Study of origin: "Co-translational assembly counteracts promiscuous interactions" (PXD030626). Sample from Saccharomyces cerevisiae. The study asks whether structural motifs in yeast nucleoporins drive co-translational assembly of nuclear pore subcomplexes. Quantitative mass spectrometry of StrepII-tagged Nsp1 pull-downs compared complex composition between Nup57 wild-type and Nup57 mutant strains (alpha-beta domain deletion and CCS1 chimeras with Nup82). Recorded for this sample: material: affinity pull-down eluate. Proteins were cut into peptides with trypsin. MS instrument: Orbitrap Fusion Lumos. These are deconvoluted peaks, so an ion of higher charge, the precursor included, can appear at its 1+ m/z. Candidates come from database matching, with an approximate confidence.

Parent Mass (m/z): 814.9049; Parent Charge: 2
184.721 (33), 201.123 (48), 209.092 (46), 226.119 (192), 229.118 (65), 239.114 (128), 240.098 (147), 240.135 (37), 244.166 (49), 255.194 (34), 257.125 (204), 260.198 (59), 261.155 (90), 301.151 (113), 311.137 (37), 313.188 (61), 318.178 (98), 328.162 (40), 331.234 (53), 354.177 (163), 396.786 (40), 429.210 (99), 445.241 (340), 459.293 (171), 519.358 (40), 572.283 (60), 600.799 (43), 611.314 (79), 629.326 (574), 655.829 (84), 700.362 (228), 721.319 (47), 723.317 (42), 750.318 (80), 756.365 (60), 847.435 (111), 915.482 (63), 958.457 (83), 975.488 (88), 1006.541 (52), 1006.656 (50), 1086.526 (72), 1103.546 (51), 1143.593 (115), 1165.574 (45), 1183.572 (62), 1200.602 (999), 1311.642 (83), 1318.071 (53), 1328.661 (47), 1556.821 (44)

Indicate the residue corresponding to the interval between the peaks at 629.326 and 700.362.
With a residue mass of 71.037, alanine (A) matches the gap of 71.036.

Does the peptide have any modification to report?
No, nothing to report.

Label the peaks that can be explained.
261.155  y2 +NK
445.241  y4 +PS
629.326  y6 +PS
700.362  y7 +A
847.435  y8 +F
975.488  y9 +Q
1103.546  y10 +Q
1200.602  y11 +P
600.799  y11++
1328.661  y12 +Q
301.151  b3 +TAQ
429.210  b4 +Q
611.314  y6-H2O
958.457  y9-NH3
1086.526  y10-NH3
1183.572  y11-NH3
1311.642  y12-NH3
655.829  y12-H2O++
226.119  int. QP
257.125  int. QQ
328.162  int. AQQ
354.177  int. QQP
572.283  int. PQQFA

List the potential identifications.
TAQQPQQFAPSPSNK (confidence 99%)

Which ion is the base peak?
That's y11 at m/z 1200.602, in other words the last 11 residues (PQQFAPSPSNK), charge 1+.